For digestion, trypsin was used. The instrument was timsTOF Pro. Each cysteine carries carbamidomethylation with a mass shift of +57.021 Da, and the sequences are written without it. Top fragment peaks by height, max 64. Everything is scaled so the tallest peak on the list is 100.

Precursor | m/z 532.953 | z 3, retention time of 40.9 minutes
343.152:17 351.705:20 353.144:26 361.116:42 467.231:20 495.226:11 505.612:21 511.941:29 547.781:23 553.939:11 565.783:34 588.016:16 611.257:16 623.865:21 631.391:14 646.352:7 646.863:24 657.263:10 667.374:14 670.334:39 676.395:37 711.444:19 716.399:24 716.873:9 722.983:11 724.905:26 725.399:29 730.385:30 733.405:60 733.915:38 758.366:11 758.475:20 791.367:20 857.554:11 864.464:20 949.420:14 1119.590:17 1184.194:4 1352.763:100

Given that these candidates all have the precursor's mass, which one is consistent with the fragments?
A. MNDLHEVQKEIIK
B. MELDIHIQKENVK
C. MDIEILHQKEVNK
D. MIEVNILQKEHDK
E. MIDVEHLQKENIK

The answer is MNDLHEVQKEIIK, option A. Matches among the b and y ions: 6 for A, 1 for B, 1 for C, 1 for D and 2 for E.

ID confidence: near certain
Peak labels:
b3: 361.116
b5: 611.257
y11-H2O^2+: 667.374
y11^2+: 676.395
b12-H2O^2+: 716.873
y12-NH3^2+: 724.905
y12^2+: 733.405
y6: 758.475
y7: 857.554
b8-H2O: 949.420